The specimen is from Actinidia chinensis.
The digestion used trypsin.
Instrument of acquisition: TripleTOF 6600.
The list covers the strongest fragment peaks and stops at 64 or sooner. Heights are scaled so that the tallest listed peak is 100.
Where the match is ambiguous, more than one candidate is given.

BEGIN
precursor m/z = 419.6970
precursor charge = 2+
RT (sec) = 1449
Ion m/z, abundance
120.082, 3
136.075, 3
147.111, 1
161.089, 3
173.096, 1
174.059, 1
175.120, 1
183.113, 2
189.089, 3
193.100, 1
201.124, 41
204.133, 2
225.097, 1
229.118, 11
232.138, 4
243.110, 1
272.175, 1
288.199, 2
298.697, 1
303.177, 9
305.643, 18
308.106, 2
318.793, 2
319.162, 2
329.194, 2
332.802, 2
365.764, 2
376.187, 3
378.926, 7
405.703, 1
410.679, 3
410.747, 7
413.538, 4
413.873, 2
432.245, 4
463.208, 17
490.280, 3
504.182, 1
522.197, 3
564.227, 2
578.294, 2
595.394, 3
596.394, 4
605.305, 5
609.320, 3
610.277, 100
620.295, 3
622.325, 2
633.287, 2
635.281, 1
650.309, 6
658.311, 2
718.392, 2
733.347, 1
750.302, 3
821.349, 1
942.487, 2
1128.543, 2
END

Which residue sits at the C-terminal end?
Arginine, R.

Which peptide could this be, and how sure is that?
DIFC[Carbamidomethyl]AGR - very strong

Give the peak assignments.
175.120 [y1+], 232.138 [y2+], 303.177 [y3+], 463.208 [y4+], 610.277 [y5+], 305.643 [y5++], 229.118 [b2+], 376.187 [b3+], 201.124 [a2+], 308.106 [FC[Carbamidomethyl] internal], 120.082 [immonium F]
Probable co-eluting peptide: QGESHLDAMLR, charge 3, m/z 419.54; its peaks: 490.280 [y4+], 605.305 [y5+], 718.392 [y6+], 942.487 [y8+], 1128.543 [y10+]